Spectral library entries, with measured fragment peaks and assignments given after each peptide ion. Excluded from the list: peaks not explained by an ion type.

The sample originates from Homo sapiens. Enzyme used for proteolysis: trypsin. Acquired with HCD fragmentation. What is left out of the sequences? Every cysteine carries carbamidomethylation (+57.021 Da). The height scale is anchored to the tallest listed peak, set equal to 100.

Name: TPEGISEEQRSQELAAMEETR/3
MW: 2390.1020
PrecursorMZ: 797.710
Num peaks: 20
101.071 13 imm Q
102.055 46 imm E
112.087 19 imm R-NH3
171.113 37 a2
175.119 80 y1
181.097 11 b2-H2O
199.108 60 b2
276.166 47 y2
284.125 19 internal PEG
310.139 11 b3-H2O
385.175 30 b4
405.213 11 y3
736.329 16 y6
774.880 40 y13++
839.400 19 y14++
947.435 68 y16++
947.938 89 y16++ M+1
1032.490 100 y18++
1088.508 19 y19-NH3++
1097.001 53 y19++
Reliability: 0.99

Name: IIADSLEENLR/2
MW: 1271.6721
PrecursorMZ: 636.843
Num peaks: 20
102.055 12 imm E
158.093 4 y1-NH3
173.129 13 internal SL-CO
175.119 38 y1
183.113 7 internal SL-H2O
199.181 100 a2
201.124 22 internal SL
215.139 35 internal LE-CO
225.122 3 internal LE-H2O
227.176 37 b2
243.133 14 internal LE
402.248 13 y3
531.287 13 y4
660.331 19 y5
773.413 11 y6
860.447 39 y7
975.475 27 y8
1028.506 4 y9-H2O
1029.487 8 y9-NH3
1046.513 82 y9
Reliability: 0.99